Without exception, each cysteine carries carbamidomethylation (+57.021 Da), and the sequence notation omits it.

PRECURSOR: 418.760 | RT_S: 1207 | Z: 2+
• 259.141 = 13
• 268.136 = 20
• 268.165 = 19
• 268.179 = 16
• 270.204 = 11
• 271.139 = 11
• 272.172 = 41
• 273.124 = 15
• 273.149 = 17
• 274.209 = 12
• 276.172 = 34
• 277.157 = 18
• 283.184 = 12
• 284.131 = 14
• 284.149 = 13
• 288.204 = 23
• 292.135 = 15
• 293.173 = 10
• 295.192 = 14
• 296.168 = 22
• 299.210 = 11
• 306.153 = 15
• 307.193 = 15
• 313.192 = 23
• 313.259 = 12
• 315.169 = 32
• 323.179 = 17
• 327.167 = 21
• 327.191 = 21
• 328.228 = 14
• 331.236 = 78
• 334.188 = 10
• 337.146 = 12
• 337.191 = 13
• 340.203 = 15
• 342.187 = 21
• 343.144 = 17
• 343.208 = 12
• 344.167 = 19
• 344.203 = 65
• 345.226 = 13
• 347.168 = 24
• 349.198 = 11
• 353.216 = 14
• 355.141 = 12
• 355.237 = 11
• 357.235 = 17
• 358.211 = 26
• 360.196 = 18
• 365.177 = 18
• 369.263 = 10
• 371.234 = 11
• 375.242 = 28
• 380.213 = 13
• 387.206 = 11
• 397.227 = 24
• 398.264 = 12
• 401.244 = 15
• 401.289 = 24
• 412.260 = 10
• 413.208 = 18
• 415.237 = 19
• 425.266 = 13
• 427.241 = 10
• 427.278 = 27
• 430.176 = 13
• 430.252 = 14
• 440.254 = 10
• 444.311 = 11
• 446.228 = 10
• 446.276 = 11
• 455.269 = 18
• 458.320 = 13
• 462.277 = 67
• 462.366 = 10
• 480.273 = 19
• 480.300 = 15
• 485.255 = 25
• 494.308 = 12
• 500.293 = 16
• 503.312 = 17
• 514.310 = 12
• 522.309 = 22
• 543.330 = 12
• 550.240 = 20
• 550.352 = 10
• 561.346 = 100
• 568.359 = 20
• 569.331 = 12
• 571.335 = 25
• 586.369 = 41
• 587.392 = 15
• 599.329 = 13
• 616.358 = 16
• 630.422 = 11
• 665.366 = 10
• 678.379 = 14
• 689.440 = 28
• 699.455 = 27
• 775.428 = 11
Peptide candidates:
1. FKVMLAK | moderate
Observed mass: 835.505 Da
What each peak is: 331.24 y3; 462.28 y4; 561.35 y5; 689.44 y6; 345.23 y6^2; 276.17 b2; 375.24 b3; 358.21 b3-17; 337.19 b6-17^2; 344.20 int(VML); 415.24 int(VMLA)

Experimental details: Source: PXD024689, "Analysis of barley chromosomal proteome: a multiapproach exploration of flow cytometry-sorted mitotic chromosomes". Species of origin: Hordeum vulgare. Conditions of this sample: strain: Morex. Proteolytic enzyme: trypsin. Note that the instrument was maXis.